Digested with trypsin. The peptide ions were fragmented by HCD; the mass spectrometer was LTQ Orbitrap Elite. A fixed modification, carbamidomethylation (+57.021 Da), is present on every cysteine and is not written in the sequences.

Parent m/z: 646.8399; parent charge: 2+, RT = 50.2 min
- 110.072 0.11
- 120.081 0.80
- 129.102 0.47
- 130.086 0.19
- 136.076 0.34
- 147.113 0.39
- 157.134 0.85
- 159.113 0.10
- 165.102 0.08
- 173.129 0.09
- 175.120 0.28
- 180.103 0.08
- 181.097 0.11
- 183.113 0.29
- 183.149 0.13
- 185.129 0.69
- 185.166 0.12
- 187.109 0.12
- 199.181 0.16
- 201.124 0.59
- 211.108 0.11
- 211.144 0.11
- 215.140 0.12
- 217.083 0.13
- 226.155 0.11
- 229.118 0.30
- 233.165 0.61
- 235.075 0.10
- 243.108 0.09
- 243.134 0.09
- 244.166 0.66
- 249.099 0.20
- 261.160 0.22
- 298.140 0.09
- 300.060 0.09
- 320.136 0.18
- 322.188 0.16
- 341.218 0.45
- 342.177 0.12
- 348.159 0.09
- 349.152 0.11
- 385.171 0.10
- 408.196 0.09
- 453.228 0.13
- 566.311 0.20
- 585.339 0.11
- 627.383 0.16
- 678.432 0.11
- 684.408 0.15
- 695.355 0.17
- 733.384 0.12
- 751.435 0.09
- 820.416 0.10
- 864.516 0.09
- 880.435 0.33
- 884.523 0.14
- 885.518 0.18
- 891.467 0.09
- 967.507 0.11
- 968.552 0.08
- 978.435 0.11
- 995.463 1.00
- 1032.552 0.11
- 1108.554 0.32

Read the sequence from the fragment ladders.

The neutral mass calculated from the precursor m/z 646.8399 and charge 2+ is 1291.665 Da.

We read the y series from the C-terminus, starting from water plus a proton (19.018):
y1 175.120: +156.102 = R
y2 322.188: +147.068 = F
y3 453.228: +131.040 = M
y4 566.311: +113.083 = L/I
y5 695.355: +129.044 = E
y7 880.435: +185.080 = perhaps A + N, or G + Q (order unknown)
y8 995.463: +115.028 = D
y9 1108.554: +113.091 = L/I
From: last y ion; to: whole peptide (MH+); difference: 184.12 = perhaps A + L/I (order unknown)

Reading, N- to C-terminus: [184.12]LD[185.080]ELMFR (unresolved stretches are given as masses). Leu and Ile weigh the same, so both are written L.

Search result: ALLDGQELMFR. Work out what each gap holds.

Gap 184.12 -> AL (184.121)
Gap 185.080 -> GQ (185.080)
Peptide mass: 1291.659 Da (calculated).

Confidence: 0.99
Interpreted peaks:
120.081 immonium F
157.134 a2
175.120 y1
185.129 b2
322.188 y2
453.228 y3
566.311 y4
695.355 y5
880.435 y7
978.435 y8-NH3
995.463 y8
1108.554 y9